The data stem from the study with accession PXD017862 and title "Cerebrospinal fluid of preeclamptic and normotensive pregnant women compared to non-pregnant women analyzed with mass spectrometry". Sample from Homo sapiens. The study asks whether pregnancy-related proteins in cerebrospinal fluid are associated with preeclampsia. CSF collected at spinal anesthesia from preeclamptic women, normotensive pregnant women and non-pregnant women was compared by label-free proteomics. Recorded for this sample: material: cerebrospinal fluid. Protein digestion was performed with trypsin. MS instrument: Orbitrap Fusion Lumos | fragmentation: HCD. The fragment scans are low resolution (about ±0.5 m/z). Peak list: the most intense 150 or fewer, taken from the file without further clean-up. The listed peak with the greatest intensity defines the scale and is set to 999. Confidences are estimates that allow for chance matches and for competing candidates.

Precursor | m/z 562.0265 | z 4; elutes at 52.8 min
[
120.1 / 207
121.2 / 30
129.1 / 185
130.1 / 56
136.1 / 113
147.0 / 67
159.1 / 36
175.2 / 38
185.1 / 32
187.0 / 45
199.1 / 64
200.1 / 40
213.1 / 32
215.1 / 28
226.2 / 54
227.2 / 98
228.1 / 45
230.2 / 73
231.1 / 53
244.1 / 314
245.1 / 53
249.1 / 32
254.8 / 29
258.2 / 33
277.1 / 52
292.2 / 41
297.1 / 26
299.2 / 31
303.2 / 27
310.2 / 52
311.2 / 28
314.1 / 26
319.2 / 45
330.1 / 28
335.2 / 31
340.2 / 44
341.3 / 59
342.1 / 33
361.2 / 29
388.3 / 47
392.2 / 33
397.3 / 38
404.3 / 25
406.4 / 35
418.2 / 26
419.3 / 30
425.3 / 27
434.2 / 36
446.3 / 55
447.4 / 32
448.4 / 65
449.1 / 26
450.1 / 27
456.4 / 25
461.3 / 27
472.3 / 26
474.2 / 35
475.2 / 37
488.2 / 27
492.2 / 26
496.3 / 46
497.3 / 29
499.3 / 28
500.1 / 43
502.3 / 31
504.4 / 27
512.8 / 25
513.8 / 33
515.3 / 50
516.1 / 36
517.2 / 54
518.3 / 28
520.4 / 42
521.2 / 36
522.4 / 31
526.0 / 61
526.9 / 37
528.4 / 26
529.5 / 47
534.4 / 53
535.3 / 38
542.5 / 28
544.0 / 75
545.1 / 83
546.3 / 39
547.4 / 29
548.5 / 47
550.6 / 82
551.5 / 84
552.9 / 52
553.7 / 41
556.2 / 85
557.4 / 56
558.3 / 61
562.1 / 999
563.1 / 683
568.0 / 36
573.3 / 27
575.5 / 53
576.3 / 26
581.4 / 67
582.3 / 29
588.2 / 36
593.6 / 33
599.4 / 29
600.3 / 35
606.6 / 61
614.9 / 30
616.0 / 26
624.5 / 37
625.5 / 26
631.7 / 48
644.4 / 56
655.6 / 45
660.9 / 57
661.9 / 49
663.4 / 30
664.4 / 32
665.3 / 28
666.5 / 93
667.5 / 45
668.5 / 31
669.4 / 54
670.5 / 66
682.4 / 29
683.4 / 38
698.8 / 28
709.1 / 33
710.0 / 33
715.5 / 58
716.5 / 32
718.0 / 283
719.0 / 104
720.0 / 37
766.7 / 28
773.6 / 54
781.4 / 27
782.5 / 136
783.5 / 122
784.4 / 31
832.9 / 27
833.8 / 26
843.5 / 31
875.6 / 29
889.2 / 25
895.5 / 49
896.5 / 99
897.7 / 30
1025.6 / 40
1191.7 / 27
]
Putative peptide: YKAAFTECCQAADKAACLLPK
Certainty: 0.99
Mods: none
Mass error: +1.2 ppm
Intensity explained: 21%
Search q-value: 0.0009
Stretches of unproven order: Y1-K2, Q10-A11, A12-D13, A15-L19
Peaks accounted for:
mz,ion
120.1,F immonium
129.1,y1-H2O
136.1,Y immonium
147.0,y1
244.1,y2
292.2,b2
335.2,a3
434.2,b4
515.3,y10(2+)
581.4,b5
582.3,b5 isotope
614.9,y12(2+)
666.5,y13(2+)
682.4,b6
715.5,y7
716.5,y7 isotope
718.0,y14(2+)
782.5,y15(2+)
832.9,y16(2+)
843.5,y8